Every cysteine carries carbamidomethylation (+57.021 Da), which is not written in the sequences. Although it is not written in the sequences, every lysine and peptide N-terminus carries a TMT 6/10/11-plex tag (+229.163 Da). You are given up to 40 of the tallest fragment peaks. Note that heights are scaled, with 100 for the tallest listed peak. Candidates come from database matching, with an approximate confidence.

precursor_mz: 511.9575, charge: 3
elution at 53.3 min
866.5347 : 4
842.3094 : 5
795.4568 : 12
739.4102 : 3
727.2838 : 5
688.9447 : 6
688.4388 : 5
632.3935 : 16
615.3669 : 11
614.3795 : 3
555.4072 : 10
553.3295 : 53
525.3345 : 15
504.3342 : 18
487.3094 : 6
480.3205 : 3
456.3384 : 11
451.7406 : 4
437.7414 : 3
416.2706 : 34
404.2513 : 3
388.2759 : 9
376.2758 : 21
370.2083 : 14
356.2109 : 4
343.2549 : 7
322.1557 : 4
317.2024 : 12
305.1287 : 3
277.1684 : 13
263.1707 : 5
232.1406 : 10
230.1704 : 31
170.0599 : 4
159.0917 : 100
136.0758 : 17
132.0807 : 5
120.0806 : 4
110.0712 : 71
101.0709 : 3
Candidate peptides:
1) SVHWYQQK | 0.99
Mods: only the fixed ones | Backbone bonds with an ion: 7 of 7 | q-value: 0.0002 | Observed mass: 1532.851 Da
Peak identities: 101.0709 (Imm-Q) | 110.0712 (Imm-H) | 136.0758 (Imm-Y) | 159.0917 (Imm-W) | 230.1704 (cleaved tag) | 277.1684 (b3++) | 317.2024 (b1) | 370.2083 (b4++) | 376.2758 (y1) | 388.2759 (a2) | 416.2706 (b2) | 451.7406 (b5++) | 487.3094 (y2-NH3) | 504.3342 (y2) | 525.3345 (a3) | 553.3295 (b3) | 614.3795 (y3-H2O) | 615.3669 (y3-NH3) | 632.3935 (y3) | 739.4102 (b4) | 795.4568 (y4)

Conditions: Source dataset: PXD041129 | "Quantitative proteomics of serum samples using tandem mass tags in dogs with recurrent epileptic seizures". Organism of origin: Canis lupus. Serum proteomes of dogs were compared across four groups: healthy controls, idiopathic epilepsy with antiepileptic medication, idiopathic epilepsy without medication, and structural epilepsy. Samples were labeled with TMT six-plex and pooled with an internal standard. Recorded for this sample: material: serum. Enzymatic digestion was performed using trypsin. The data come from Q Exactive.